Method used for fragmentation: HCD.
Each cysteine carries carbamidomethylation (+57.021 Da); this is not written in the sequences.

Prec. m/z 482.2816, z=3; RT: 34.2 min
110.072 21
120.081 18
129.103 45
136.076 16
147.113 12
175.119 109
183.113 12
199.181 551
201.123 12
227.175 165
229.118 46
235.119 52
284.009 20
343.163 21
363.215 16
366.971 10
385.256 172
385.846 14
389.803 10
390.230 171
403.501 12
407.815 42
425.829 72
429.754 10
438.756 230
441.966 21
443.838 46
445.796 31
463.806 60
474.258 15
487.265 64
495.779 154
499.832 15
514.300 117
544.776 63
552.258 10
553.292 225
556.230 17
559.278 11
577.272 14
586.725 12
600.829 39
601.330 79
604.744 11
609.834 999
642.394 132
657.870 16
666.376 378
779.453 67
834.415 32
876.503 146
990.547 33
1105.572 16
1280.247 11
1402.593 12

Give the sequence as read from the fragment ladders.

With a charge of 3+, the precursor at m/z 482.2816 amounts to 1443.823 Da as a neutral molecule.

The y series goes from the C-terminus, and its starting value is water plus a proton (19.018):
y1 175.119: +156.101 = R
y3 385.256: +210.137 = a gap that fits L/I + P (order open)
y4 514.300: +129.044 = E
y5 642.394: +128.094 = K
y6 779.453: +137.059 = H
y7 876.503: +97.050 = P
y8 990.547: +114.044 = N
y9 1105.572: +115.025 = D
Last y ion to whole peptide (MH+): 339.26 = residues left unassigned

Start at 1.007 (a proton) and follow the b series from the N-terminus:
b2 227.175: +226.168 = possibly L/I + L/I
b ion 666.376: +439.201 = residues left unassigned

Joining the ladders at b 227.175 and y 1105.572: 113.09 = L/I

Result: <gap 226.168>LDNPHKE<gap 210.137>R, incomplete where a mass is shown. Mass does not tell L from I, so L stands for either.

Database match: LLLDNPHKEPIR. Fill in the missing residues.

The gap of 226.168 is LL, calculated 226.168.
The gap of 210.137 is PI, calculated 210.137.
Whole peptide: calculated 1443.820 Da, measured 1443.823.

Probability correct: 99%
Peak annotations:
imm(H) 110.072
y1 175.119
a2 199.181
int(LD-CO) 201.123
b2 227.175
int(LD) 229.118
int(PH) 235.119
int(LDN) 343.163
int(PHK) 363.215
y3 385.256
y6²⁺ 390.230
y7-H2O²⁺ 429.754
y7²⁺ 438.756
y8-NH3²⁺ 487.265
y8²⁺ 495.779
y4 514.300
y9-NH3²⁺ 544.776
y9²⁺ 553.292
y10-H2O²⁺ 600.829
y10²⁺ 609.834
y5 642.394
b6 666.376
y6 779.453
y7 876.503
y8 990.547
y9 1105.572